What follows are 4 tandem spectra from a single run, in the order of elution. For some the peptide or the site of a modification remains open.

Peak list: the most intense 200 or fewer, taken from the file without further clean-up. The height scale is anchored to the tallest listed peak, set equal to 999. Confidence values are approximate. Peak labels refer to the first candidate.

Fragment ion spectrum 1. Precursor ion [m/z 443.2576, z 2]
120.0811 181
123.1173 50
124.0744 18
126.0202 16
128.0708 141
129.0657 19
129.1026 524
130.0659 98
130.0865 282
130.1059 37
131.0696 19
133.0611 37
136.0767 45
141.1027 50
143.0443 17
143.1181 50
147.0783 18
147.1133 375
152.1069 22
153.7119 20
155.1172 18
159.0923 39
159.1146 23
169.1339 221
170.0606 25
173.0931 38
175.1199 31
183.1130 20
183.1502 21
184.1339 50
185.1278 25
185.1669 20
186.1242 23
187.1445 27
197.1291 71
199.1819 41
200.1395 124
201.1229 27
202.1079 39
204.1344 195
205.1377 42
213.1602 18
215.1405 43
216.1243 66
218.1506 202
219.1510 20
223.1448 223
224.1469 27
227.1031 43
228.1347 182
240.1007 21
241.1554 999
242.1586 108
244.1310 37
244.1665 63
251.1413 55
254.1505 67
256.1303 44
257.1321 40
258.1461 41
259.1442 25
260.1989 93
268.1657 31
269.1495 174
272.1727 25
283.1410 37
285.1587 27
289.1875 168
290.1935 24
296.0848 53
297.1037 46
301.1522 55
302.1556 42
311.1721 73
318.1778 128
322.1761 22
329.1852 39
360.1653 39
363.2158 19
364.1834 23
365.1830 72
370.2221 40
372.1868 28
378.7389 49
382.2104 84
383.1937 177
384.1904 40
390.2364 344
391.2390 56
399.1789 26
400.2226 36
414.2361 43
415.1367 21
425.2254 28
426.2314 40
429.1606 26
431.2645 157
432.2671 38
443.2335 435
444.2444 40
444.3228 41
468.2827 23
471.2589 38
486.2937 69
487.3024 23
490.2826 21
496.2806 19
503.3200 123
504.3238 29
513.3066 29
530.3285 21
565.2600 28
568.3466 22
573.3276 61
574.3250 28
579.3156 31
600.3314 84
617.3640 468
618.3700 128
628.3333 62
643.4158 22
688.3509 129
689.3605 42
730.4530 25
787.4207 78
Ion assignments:
y1 +K	147.1133
y2 +A	218.1506
y3 +A	289.1875
y4 +T	390.2364
y5 +I	503.3200
y6 +N	617.3640
y7 +L	730.4530
b2 +(+26.02)-EL	269.1495
b3 +N	383.1937
b4 +I	496.2806
y1-H2O	129.1026
y1-NH3	130.0865
y2-H2O	200.1395
y2-NH3	201.1229
y5-NH3	486.2937
y6-NH3	600.3314
b2-H2O	251.1413
b3-H2O	365.1830
b5-H2O	579.3156
a1	128.0708
a2	241.1554
a4	468.2827
int. TA	173.0931
int. IT-CO	187.1445
int. IT-H2O	197.1291
int. IT	215.1405
int. LN	228.1347
int. TAA	244.1310
int. NIT-H2O	311.1721
int. NIT	329.1852
int. NITA	400.2226
y1-H2O isotope	130.1059
a2 isotope	242.1586
y3 isotope	290.1935
y4 isotope	391.2390
y5 isotope	504.3238
y6 isotope	618.3700
Peptide call: (+26.02)-ELNITAAK - 85%
Modified residues: an acetaldehyde adduct on the N-terminus; Cleavages seen: 7 of 7

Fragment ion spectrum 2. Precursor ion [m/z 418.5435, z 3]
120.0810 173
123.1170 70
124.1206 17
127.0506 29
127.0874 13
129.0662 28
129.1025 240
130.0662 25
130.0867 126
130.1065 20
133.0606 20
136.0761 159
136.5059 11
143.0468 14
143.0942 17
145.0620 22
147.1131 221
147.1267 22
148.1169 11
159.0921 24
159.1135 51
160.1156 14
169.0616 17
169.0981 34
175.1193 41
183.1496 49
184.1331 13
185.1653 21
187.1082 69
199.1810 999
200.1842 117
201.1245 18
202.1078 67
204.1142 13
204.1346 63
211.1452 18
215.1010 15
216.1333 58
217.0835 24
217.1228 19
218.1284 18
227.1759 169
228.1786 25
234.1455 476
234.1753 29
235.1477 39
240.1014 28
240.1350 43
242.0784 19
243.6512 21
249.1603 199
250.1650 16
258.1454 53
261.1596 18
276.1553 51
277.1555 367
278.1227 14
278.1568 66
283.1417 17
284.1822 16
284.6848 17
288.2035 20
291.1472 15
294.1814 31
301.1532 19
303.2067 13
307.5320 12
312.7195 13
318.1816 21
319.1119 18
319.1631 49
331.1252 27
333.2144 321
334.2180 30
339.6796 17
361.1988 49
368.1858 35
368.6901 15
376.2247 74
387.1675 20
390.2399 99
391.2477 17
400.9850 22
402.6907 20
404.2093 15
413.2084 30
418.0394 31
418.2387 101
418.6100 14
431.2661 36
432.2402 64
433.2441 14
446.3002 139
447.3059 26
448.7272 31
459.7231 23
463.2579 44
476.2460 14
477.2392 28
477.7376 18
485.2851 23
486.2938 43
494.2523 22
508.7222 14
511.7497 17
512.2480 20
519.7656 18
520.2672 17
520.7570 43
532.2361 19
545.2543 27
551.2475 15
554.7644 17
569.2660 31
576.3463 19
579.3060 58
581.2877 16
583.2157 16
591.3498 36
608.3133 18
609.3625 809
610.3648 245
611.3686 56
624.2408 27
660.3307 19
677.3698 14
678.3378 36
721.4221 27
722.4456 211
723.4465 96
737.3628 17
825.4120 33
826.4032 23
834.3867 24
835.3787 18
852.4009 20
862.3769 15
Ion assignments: nothing assigned
Peptide call: no peptide assigned

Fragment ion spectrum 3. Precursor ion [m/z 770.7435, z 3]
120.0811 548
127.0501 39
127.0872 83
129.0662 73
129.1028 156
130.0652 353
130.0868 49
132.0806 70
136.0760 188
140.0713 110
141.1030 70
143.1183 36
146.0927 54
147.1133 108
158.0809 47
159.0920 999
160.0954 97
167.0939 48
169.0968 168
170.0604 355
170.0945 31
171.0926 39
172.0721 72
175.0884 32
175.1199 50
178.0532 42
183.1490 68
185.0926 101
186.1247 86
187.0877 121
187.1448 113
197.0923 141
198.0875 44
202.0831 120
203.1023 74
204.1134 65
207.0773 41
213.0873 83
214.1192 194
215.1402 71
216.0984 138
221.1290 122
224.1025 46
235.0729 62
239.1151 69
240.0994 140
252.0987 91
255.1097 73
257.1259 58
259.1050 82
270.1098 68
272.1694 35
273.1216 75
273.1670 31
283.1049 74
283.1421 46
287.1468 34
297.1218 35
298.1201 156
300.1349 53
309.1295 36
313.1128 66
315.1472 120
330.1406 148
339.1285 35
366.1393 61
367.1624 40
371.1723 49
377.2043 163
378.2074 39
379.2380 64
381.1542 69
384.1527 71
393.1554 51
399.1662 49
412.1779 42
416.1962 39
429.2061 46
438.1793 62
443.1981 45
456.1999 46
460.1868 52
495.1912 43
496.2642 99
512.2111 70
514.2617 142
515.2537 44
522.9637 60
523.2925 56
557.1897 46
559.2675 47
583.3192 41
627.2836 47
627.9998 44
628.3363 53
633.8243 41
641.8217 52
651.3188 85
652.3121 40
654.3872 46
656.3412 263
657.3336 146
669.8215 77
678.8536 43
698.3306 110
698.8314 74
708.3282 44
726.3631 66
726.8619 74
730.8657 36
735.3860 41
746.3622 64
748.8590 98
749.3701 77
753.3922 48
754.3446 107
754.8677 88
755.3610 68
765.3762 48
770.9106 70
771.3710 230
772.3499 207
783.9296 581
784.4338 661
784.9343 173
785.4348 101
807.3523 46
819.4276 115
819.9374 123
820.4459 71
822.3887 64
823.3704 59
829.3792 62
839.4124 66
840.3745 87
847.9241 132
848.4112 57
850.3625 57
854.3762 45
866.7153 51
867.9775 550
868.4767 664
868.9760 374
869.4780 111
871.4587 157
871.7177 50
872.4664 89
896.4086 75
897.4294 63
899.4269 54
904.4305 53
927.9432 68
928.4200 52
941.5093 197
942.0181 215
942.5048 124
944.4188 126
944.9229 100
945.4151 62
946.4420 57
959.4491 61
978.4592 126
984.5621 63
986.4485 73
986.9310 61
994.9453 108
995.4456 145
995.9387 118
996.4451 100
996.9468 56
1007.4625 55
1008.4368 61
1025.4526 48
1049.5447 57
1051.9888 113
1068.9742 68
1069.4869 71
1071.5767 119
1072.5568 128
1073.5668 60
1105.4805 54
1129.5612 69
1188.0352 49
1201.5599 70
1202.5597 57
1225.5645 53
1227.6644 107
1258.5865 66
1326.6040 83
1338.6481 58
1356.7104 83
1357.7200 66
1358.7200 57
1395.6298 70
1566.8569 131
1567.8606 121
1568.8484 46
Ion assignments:
y1 +R	175.1199
y2 +P	272.1694
y6	656.3412
y7 +K	784.4338
y8 +S	871.4587
y9 +I	984.5621
y10 +S	1071.5767
y11 +K(+27.99)	1227.6644
y12 +E	1356.7104
y12++	678.8536
y14 +PI	1566.8569
y14++	783.9296
y16++ +PA	867.9775
y17++ +F	941.5093
b2 +VN	214.1192
b5 +SGA	429.2061
b2-NH3	197.0923
b3-H2O	283.1421
b5-NH3	412.1779
b8-H2O	726.3631
b16-NH3++	819.4276
a2	186.1247
int. SGA-H2O	198.0875
int. SGA	216.0984
int. NSG	259.1050
int. NSGA	330.1406
int. PAPI	379.2380
Imm-F	120.0811
y7 isotope	785.4348
y16++ isotope	868.4767
y16++ 2nd isotope	868.9760
y16++ 3rd isotope	869.4780
y8 isotope	872.4664
y17++ isotope	942.0181
y12 isotope	1357.7200
y12 2nd isotope	1358.7200
y14 isotope	1567.8606
Peptide call: VNSGAFPAPIEK(+27.99)SISKPEGTPR - 85%
Modified residues: formylation on K12; Cleavages seen: 13 of 21

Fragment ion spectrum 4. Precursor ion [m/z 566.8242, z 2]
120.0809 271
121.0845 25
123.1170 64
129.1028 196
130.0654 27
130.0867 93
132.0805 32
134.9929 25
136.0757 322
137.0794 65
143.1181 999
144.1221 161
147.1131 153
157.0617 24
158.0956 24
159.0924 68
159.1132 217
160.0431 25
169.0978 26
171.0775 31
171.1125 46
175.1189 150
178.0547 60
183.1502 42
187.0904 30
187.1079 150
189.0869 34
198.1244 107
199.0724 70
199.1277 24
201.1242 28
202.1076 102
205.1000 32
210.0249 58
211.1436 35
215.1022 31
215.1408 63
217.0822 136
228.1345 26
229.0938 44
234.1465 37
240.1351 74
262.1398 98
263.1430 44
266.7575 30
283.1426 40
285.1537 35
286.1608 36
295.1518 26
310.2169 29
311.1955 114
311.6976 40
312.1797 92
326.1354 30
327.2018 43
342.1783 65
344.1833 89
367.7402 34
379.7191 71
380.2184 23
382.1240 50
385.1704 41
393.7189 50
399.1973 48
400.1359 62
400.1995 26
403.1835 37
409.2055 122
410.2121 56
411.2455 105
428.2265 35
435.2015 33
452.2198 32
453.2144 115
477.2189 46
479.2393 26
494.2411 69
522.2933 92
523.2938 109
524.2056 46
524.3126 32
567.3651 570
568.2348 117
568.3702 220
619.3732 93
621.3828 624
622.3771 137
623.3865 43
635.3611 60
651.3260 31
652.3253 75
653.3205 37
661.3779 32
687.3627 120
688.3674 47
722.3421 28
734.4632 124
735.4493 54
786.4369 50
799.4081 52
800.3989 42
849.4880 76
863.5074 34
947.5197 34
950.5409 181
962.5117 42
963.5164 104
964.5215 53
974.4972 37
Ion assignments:
y1 +K	147.1131
y2 +D	262.1398
y3 +F	409.2055
y4 +L	522.2933
y8	962.5117
b1 +(+57.02)-L	171.1125
b2 +N	285.1537
b3 +N	399.1973
y1-H2O	129.1028
y1-NH3	130.0867
a1	143.1181
int. NLV	327.2018
int. NNL	342.1783
Imm-F	120.0809
Imm-F isotope	121.0845
a1 isotope	144.1221
b3 isotope	400.1995
y3 isotope	410.2121
Peptide call: (+57.02)-LNNLVLFDK - 75%

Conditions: Species: Homo sapiens. Cells lysed in NP40 buffer with protease/phosphatase inhibitors; 250 µg lysate incubated with anti-Flag magnetic beads, washed, bound proteins resolved by SDS-PAGE; LC-MS/MS on LTQ Orbitrap. Experimental condition: strain: HEK293T; material: cell lysate; genotype: overexpression of Flag-GPX4; extract: anti-Flag immunoprecipitation. enzyme=trypsin. The instrument was LTQ Orbitrap, and the fragmentation method was HCD.